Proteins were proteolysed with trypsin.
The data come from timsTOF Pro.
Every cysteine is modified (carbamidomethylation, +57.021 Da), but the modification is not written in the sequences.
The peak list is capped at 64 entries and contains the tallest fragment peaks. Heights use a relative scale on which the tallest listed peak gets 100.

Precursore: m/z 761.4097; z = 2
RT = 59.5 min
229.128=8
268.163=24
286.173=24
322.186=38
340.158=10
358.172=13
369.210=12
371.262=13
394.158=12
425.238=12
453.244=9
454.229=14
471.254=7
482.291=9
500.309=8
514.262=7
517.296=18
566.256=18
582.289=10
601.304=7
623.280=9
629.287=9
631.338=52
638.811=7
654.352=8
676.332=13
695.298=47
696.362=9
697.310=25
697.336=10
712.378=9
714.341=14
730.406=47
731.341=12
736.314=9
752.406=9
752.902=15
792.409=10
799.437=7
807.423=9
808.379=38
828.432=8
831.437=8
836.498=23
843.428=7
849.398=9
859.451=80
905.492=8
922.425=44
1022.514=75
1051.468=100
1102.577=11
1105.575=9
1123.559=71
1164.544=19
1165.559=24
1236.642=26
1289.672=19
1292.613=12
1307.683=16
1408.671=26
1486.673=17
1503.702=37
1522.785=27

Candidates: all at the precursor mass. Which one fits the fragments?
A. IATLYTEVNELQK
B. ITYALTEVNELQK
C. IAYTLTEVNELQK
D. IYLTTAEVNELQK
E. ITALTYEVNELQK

E, i.e. ITALTYEVNELQK.

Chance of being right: 99%
Peak labels: 268.163 is b3-H2O, 286.173 is b3, 394.158 is internal-TYE, 482.291 is b5-H2O, 500.309 is b5, 517.296 is y4, 631.338 is y5, 654.352 is y11(2+), 696.362 is y12-NH3(2+), 730.406 is y6, 752.406 is parent-H2O(2+), 752.902 is parent-NH3(2+), 792.409 is b7, 859.451 is y7, 1022.514 is y8, 1123.559 is y9, 1236.642 is y10, 1289.672 is y11-H2O, 1307.683 is y11
Probably mixed in: AGTQIENIEEDFR (2+, m/z 761.36): 322.186 is y2, 358.172 is b4, 471.254 is b5, 566.256 is y4, 695.298 is y5, 714.341 is b7, 808.379 is y6, 922.425 is y7, 1051.468 is y8, 1164.544 is y9, 1292.613 is y10